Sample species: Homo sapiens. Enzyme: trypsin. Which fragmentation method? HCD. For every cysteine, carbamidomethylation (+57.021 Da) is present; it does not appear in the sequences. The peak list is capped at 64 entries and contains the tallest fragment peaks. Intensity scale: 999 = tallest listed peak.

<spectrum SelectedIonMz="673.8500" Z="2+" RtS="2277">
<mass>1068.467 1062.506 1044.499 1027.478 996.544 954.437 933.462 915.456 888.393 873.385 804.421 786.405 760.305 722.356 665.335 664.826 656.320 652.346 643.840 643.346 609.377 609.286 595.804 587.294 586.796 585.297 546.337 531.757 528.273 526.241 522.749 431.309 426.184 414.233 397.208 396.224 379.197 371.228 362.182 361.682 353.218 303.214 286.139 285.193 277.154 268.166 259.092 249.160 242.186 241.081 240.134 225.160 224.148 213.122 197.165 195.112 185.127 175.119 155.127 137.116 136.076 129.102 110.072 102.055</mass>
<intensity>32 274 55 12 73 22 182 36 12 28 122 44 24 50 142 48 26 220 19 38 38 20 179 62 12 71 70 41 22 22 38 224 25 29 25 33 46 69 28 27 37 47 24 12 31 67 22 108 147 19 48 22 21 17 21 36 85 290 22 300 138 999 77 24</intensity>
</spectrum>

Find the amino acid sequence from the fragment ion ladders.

Converting the precursor at m/z 673.8500 (2+) to neutral mass gives 1345.685 Da.

y series, reading in from the C-terminus, initial value water plus a proton (19.018):
y1 175.119: +156.101 = R
y2 303.214: +128.095 = K
y3 431.309: +128.095 = K
y4 546.337: +115.028 = D
y6 804.421: +258.084 = a gap consistent with E + E
y7 933.462: +129.041 = E
y8 1062.506: +129.044 = E
Intact peptide (MH+) less the final y ion: 284.19 = possibly K + R (order not shown)

We read the b series from the N-terminus, starting from a proton (1.007):
b2 285.193: +284.186 = possibly K + R (order not shown)
b3 414.233: +129.040 = E

Sequence with mass gaps: <284.186>EE<258.084>DKKR.

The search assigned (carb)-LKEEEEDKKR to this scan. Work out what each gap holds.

The gap of 284.186 is (carb)-LK, calculated 284.185.
The gap of 258.084 is EE, calculated 258.085.
The whole peptide comes to 1345.684 Da, against 1345.685 measured.

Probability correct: 0.99
Fragment assignments: 175.119 -> y1; 303.214 -> y2; 431.309 -> y3; 546.337 -> y4; 804.421 -> y6; 933.462 -> y7; 1062.506 -> y8; 531.757 -> y8++; 595.804 -> y9++; 285.193 -> b2; 414.233 -> b3; 522.749 -> b8++; 586.796 -> b9++; 786.405 -> y6-H2O; 915.456 -> y7-H2O; 587.294 -> y9-NH3++; 268.166 -> b2-NH3; 396.224 -> b3-H2O; 397.208 -> b3-NH3; 129.102 -> a1; 665.335 -> precursor-NH3++; 241.081 -> int. EE-H2O; 259.092 -> int. EE; 102.055 -> Imm-E